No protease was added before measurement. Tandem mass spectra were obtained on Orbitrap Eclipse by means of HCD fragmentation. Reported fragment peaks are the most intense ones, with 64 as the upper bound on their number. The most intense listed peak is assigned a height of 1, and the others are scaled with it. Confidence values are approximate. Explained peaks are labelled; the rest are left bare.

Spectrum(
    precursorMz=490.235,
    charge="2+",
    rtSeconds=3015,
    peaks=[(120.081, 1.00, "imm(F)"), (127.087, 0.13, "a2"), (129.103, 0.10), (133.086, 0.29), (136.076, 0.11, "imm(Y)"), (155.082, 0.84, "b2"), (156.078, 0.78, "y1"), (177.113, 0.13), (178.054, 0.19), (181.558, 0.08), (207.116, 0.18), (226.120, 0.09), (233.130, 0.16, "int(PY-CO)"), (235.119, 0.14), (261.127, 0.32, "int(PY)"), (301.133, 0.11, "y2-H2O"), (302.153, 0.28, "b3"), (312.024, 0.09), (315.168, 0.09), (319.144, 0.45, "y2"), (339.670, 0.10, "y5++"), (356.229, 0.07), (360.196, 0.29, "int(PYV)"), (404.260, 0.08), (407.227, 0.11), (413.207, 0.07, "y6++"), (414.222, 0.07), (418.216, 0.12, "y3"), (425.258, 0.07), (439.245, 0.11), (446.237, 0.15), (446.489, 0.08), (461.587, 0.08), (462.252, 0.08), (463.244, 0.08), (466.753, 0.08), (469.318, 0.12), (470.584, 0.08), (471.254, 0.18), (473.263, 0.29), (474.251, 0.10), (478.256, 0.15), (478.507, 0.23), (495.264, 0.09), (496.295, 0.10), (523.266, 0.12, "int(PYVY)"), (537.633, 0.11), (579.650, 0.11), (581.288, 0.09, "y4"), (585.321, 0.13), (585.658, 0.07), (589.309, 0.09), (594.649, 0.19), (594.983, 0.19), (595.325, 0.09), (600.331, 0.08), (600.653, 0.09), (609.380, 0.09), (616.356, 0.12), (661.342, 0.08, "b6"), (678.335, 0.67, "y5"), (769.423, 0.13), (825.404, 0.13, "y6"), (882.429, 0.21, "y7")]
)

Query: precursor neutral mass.
978.455 Da. Working: subtract the proton mass 1.00728 from the m/z, then multiply by 2.

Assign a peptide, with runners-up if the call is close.
#1 PGFPYVYH, probability 0.99